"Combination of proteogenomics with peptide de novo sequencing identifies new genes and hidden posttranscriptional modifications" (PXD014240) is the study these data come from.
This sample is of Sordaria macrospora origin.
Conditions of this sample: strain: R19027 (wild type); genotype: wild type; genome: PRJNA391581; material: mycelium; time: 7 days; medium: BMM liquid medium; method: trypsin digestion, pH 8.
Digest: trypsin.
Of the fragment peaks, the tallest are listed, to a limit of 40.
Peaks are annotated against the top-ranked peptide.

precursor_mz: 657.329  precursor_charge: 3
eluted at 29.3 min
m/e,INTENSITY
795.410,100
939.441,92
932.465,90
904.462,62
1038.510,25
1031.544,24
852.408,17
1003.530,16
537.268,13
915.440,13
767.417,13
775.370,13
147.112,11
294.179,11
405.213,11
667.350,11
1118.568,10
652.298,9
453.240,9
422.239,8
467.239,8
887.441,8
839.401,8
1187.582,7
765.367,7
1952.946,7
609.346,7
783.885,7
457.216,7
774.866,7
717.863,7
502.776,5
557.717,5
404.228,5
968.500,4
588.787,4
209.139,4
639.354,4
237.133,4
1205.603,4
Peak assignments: 147.112 [y1] | 209.139 [internal-HV-CO] | 237.133 [internal-HV] | 294.179 [y2] | 404.228 [y3-H2O] | 405.213 [y3-NH3] | 422.239 [y3] | 457.216 [b4] | 537.268 [y4] | 639.354 [a6] | 652.298 [y5] | 667.350 [b6] | 765.367 [y6] | 767.417 [a7] | 774.866 [b14++] | 775.370 [b14++ M+1] | 795.410 [b7] | 852.408 [y7] | 915.440 [b8-NH3] | 932.465 [b8] | 939.441 [y8] | 1031.544 [b9] | 1038.510 [y9] | 1118.568 [b10] | 1187.582 [b11-H2O] | 1205.603 [b11]
Shortlist:
- GENRPLQHVSSLDDQFK 0.99
Modifications: none
Backbone bonds with an ion: 12 of 16
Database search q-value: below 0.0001
Species: Sordaria macrospora
Residues whose order the peaks leave open: G1-R4, P5-L6